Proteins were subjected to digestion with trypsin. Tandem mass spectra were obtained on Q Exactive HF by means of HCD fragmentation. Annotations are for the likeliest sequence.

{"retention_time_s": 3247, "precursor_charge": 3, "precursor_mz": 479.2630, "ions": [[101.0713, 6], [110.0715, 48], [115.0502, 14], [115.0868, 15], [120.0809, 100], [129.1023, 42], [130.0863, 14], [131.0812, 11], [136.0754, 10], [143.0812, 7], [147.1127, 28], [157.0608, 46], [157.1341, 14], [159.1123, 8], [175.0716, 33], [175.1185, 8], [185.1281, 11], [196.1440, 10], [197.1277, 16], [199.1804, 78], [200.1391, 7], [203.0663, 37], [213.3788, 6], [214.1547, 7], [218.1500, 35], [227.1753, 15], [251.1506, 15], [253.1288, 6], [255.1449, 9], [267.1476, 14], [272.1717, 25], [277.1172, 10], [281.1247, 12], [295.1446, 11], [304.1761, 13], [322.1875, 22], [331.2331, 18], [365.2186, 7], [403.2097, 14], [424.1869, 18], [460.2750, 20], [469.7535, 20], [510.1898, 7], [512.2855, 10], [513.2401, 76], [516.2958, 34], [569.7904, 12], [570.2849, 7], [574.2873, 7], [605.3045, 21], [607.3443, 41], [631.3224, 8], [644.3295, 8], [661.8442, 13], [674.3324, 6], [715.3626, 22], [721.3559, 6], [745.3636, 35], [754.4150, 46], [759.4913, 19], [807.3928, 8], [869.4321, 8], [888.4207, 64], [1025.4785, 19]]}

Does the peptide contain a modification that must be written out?
Yes, it bears methylation on E6.

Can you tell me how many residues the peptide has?
Number of residues: 12.

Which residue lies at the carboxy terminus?
Arginine [R].

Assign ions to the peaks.
175.1185 y1 +R, 272.1717 y2 +P, 403.2097 y3 +M, 516.2958 y4 +L, 631.3224 y5 +D, 745.3636 y6 +N, 888.4207 y7 +E[Methyl], 1025.4785 y8 +H, 513.2401 y8^2, 569.7904 y9^2 +L, 605.3045 y10^2 +A, 661.8442 y11^2 +L, 227.1753 b2 +LL, 255.1449 y2-NH3, 574.2873 b10-NH3^2, 199.1804 a2, 322.1875 ALH internal, 510.1898 HE[Methyl]ND internal, 110.0715 imm. H

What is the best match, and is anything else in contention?
LLALHE[Methyl]NDLMPR (0.90)

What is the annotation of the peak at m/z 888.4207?
The peak at m/z 888.4207 is assigned to y7, which represents the last 7 residues (ENDLMPR), charge 1+.

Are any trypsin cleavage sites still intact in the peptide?
No missed cleavages.

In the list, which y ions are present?
y1, y2, y3, y4, y5, y6, y7, y8, y9, y10 and y11.